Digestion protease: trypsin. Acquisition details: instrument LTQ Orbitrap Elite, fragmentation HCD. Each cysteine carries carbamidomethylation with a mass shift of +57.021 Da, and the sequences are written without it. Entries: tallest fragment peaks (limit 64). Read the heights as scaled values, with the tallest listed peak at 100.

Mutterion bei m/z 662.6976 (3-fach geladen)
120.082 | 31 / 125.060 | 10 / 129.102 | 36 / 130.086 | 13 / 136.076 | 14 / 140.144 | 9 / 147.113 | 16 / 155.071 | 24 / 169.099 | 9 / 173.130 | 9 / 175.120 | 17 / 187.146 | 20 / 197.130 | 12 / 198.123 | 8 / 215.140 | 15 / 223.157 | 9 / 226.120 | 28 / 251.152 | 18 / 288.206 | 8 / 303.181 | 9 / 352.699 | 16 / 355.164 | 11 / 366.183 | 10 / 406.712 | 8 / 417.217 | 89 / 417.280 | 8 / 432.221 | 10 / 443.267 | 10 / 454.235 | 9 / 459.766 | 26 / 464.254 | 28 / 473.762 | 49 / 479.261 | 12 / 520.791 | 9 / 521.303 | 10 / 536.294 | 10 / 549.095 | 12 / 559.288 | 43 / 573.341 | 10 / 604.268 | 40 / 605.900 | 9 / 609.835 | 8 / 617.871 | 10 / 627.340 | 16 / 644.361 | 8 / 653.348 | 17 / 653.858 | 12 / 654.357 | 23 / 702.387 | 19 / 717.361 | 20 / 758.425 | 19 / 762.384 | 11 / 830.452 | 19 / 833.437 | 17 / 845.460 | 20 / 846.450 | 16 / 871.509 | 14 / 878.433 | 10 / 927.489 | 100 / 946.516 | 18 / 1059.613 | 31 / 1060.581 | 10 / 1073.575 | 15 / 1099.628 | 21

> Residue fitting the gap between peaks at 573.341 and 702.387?
Peak-to-peak difference 129.046; matches glutamate (E), residue mass 129.043.

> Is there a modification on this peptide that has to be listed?
No, none.

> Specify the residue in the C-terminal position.
Arginine, i.e. R.

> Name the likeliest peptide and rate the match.
LREHPAEILPQEVDALR
Certainty: firm

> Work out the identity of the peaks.
* 927.489 = y8
* 417.217 = b7^2+
* 473.762 = b8^2+
* 1059.613 = b9
* 464.254 = y8^2+
* 830.452 = y7
* 702.387 = y6
* 946.516 = b8
* 175.120 = y1
* 833.437 = b7
* 352.699 = b6^2+
* 355.164 = int. PQE
* 521.303 = b9-H2O^2+
* 536.294 = b4
* 573.341 = y5
* 454.235 = int. PQEV
* 520.791 = y9^2+
* 288.206 = y2
* 406.712 = y7-H2O^2+

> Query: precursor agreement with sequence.
Since the calculated m/z is 662.6971, the error works out to +0.8 ppm.

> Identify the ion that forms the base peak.
m/z 927.489 represents y8, namely the last 8 residues (PQEVDALR), charge 1+.

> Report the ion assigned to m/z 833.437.
What appears at m/z 833.437 is b7, namely the first 7 residues (LREHPAE), charge 1+.

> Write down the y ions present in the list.
y1, y2, y5, y6, y7, y8 and y9.